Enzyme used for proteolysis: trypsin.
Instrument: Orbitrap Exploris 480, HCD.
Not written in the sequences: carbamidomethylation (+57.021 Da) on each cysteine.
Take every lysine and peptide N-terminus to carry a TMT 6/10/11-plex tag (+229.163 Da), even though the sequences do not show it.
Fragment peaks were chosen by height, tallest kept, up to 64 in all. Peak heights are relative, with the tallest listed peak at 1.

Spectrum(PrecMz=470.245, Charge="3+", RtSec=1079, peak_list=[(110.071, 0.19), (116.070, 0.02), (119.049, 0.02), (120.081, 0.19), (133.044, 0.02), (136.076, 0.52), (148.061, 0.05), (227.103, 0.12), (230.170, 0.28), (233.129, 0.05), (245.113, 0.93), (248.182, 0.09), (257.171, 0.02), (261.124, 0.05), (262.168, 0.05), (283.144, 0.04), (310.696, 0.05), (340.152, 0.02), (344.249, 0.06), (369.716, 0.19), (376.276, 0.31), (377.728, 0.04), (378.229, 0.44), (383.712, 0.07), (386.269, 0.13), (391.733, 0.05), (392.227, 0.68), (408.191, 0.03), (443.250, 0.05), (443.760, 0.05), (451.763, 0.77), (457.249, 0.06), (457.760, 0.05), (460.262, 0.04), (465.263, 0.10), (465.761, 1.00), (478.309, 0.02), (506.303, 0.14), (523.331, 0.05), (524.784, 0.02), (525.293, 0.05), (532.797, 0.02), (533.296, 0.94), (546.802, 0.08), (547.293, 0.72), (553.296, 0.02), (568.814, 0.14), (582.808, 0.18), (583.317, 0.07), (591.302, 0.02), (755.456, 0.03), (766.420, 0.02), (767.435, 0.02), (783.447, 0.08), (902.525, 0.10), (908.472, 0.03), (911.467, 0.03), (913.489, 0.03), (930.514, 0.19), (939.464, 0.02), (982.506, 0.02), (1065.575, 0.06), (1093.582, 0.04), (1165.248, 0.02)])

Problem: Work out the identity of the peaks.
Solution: y1 +E = 148.061, y2 +P = 245.113, b1 +R = 386.269, b2 +H = 523.331, b2(2+) = 262.168, b3(2+) +P = 310.696, b4 +Y = 783.447, b4(2+) = 392.227, b5 +F = 930.514, b5(2+) = 465.761, b6 +Y = 1093.582, b6(2+) = 547.293, b7(2+) +A = 582.808, y2-H2O = 227.103, b2-NH3 = 506.303, b4-NH3 = 766.420, b4-NH3(2+) = 383.712, b5-NH3 = 913.489, b5-NH3(2+) = 457.249, a4 = 755.456, a5 = 902.525, int. PY-CO = 233.129, int. PY = 261.124, int. PYF = 408.191, imm H = 110.071, imm F = 120.081, imm Y = 136.076, tag ion = 230.170

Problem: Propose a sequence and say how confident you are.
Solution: {"RHPYFYAPE": 0.99}

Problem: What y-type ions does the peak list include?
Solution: y1 and y2.

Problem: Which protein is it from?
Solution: Albumin (ALB, P02768), residues 169 to 177 (shared; other genes: 1).

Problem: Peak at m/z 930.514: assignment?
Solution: It is b5 at m/z 930.514: the first 5 residues (RHPYF), charge 1+.